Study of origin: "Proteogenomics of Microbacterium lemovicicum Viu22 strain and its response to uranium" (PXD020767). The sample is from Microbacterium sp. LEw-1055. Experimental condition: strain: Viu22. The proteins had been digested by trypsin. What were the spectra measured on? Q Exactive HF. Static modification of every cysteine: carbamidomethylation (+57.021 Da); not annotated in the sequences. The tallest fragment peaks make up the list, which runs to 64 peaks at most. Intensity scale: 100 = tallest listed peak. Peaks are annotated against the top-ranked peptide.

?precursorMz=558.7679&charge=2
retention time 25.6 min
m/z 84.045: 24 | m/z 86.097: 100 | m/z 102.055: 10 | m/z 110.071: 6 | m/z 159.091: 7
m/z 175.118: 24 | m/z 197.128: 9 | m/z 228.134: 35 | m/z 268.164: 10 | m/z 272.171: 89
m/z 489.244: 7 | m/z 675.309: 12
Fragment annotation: 175.118 y1, 489.244 y4, 675.309 y6, 228.134 b2, 84.045 Imm-E-H2O, 86.097 Imm-L/I, 102.055 Imm-E
Plausible peptides:
- INVDADEQGR (0.90)
PTMs: none; Formula: C44H73N15O19; Share of listed intensity explained: 64%; Bonds covered: 4 of 9; Neutral mass: 1115.521 Da; Residues whose order the peaks leave open: I1-N2, V3-D4, A5-D6, E7-G9